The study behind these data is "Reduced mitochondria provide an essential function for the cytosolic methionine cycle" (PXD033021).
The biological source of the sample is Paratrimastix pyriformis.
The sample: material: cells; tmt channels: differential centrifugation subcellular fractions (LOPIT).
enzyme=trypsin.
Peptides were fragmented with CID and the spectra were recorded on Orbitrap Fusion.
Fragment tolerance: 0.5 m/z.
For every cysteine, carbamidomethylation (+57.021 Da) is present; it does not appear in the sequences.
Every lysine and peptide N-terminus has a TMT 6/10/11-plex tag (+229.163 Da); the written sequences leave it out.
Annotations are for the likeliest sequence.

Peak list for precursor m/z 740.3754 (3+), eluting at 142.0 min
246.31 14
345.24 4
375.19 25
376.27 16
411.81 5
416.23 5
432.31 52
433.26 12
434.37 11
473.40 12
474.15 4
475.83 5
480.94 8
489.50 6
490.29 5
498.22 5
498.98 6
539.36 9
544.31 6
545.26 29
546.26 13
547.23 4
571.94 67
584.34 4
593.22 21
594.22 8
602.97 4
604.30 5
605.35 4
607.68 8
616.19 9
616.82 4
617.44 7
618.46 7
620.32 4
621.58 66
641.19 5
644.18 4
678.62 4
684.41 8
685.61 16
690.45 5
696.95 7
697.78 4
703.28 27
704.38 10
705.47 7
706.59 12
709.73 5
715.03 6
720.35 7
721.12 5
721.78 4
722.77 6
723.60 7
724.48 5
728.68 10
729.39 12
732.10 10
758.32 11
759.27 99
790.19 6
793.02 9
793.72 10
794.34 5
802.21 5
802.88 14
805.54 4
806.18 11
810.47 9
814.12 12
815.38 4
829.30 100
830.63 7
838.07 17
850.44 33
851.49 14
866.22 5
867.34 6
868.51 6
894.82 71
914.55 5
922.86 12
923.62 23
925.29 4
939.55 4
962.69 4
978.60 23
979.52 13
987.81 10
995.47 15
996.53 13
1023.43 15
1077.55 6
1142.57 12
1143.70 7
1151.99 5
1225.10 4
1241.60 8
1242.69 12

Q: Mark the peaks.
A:
y3 +EAR	375.19
y4 +G	432.31
y5 +I	545.26
y6 +A	616.19
y7 +S	703.28
y8 +F	850.44
y10 +VQ	1077.55
y10²⁺	539.36
b4	720.35
b5 +F	867.34
b6 +Q	995.47
b7 +F	1142.57
b7²⁺	571.94
b8 +V	1241.60
b8²⁺	621.58
b9²⁺ +Q	685.61
b10²⁺ +F	759.27
b11²⁺ +S	802.88
b12²⁺ +A	838.07
b13²⁺ +I	894.82
b14²⁺ +G	922.86
b15²⁺ +E	987.81
b16²⁺ +A	1023.43
b2-H2O	473.40
b12-H2O²⁺	829.30
y2 or b2²⁺	246.31
y9 or b15-H2O²⁺	978.60
y4 13C	433.26
y5 13C	546.26
y7 13C	704.38
y8 13C	851.49
b7 13C	1143.70

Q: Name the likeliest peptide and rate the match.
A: NFDNFQFVQFSAIGEAR (99%)